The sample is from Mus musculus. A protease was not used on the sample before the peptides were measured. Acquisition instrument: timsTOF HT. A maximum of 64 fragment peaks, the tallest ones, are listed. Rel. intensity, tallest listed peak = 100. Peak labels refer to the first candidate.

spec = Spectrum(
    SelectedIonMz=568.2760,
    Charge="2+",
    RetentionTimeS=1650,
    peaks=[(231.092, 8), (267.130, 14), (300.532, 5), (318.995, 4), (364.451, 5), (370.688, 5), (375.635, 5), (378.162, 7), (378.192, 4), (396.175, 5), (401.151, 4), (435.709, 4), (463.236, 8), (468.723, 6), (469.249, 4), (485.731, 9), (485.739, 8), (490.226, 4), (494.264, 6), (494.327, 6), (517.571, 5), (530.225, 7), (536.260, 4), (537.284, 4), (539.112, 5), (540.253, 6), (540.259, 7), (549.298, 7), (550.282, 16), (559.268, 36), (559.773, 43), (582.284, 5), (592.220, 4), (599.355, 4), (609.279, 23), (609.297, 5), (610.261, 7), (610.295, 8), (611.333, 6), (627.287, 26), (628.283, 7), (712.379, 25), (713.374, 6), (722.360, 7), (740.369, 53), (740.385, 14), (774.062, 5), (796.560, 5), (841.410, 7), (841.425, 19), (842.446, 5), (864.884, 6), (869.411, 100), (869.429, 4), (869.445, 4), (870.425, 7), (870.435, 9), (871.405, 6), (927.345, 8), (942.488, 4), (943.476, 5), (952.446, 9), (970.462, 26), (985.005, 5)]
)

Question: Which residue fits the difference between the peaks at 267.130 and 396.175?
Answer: The interval measures 129.045 and matches glutamate (E), residue mass 129.043.

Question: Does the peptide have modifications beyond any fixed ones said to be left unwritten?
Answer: No.

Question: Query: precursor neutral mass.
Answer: Using (m/z − 1.00728) × 2, the mass is 1134.537 Da.

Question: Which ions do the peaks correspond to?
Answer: y2 +TF at 267.130, y3 +E at 396.175, b4 at 540.259, b5 +S at 627.287, b6 +L at 740.369, b6 2+ at 370.688, b7 +E at 869.411, b8 +T at 970.462, b8 2+ at 485.739, y3-H2O at 378.162, b5-H2O at 609.279, b5-NH3 at 610.261, b6-H2O at 722.360, b8-H2O at 952.446, a6 at 712.379, precursor-H2O 2+ at 559.268, precursor-H2O 2+ isotope at 559.773

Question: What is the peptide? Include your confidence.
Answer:
* RGYYSLETF, 0.95